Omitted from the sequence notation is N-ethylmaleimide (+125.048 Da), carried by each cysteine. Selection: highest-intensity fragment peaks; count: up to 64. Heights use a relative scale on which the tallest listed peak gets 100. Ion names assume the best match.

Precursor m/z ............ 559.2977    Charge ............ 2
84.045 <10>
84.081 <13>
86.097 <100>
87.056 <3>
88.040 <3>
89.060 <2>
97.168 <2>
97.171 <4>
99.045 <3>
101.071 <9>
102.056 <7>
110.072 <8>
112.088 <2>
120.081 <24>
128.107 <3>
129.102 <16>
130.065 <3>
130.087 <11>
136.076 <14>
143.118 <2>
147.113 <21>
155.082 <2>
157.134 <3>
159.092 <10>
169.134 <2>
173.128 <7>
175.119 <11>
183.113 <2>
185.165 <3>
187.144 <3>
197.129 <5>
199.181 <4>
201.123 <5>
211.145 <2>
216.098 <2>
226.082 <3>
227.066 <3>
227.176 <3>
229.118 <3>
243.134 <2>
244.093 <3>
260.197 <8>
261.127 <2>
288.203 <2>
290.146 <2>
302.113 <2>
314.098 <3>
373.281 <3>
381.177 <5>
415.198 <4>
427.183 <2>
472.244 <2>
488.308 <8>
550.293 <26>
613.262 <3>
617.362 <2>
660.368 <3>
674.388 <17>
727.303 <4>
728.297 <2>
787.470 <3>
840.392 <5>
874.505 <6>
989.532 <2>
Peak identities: {"147.11": "y1 +K", "260.20": "y2 +I", "373.28": "y3 +L", "488.31": "y4 +D", "674.39": "y5 +W", "787.47": "y6 +L", "874.51": "y7 +S", "989.53": "y8 +D", "244.09": "b2 +QD", "129.10": "y1-H2O", "130.09": "y1-NH3", "226.08": "b2-H2O", "227.07": "b2-NH3", "314.10": "b3-NH3", "427.18": "b4-NH3", "613.26": "b5-NH3", "727.30": "b6-H2O", "840.39": "b7-H2O", "101.07": "a1", "216.10": "a2", "550.29": "prec-H2O++", "173.13": "internal SL-CO", "183.11": "internal SL-H2O", "199.18": "internal LI-CO", "201.12": "internal SL", "227.18": "internal LI", "229.12": "internal DL", "302.11": "internal WD", "415.20": "internal LWD", "84.05": "Q-NH3 immonium", "84.08": "K-NH3 immonium", "86.10": "L/I immonium", "88.04": "D immonium", "159.09": "W immonium"}
Ranking:
1) QDSLWDLIK (prob. 0.99)
Modifications: none; Chemical formula: C51H80N12O16; Error: -0.6 ppm; Intensity explained: 71%; Cleavages seen: 8 of 8

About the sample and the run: This sample is of Drosophila melanogaster origin. Experimental condition: strain: S2R+; material: cells; genotype: control knockdown (lacZ dsRNA). The digest was prepared with trypsin. Which instrument and fragmentation? Q Exactive Plus and HCD.